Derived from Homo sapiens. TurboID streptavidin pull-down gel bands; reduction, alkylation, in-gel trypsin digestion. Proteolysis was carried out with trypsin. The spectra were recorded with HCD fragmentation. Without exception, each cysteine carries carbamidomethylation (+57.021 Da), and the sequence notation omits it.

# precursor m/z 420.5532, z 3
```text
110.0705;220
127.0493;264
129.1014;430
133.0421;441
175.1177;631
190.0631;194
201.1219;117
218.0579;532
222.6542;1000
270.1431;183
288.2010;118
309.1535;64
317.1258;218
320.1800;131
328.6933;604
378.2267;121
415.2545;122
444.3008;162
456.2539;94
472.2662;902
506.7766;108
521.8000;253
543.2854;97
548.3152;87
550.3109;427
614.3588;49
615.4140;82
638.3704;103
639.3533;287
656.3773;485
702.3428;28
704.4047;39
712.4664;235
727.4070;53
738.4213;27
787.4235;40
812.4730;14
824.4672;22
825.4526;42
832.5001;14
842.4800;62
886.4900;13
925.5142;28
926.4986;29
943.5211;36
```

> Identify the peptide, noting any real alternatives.
CGVTSVPDIRR (high, 99%)

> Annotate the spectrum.
222.6542 -> y3^2; 472.2662 -> y8^2; 175.1177 -> y1; 328.6933 -> y5^2; 218.0579 -> b2; 656.3773 -> y5; 133.0421 -> a1; 550.3109 -> y10^2; 639.3533 -> y5-NH3; 521.8000 -> y9^2; 317.1258 -> b3; 190.0631 -> a2; 444.3008 -> y3; 320.1800 -> y5-NH3^2; 378.2267 -> y6^2; 201.1219 -> int(VT); 638.3704 -> y5-H2O; 842.4800 -> y7; 825.4526 -> y7-NH3; 943.5211 -> y8; 926.4986 -> y8-NH3; 925.5142 -> y8-H2O; 738.4213 -> y6-NH3; 824.4672 -> y7-H2O

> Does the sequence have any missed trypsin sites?
Count: 1. Location: after R10.

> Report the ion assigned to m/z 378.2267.
Ion y6^2 is the peak at m/z 378.2267: the last 6 residues (VPDIRR), charge 2+.

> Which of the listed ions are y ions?
y1, y3, y5, y6, y7, y8, y9 and y10.

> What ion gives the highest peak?
m/z 222.6542, ion y3^2, the last 3 residues (IRR), charge 2+.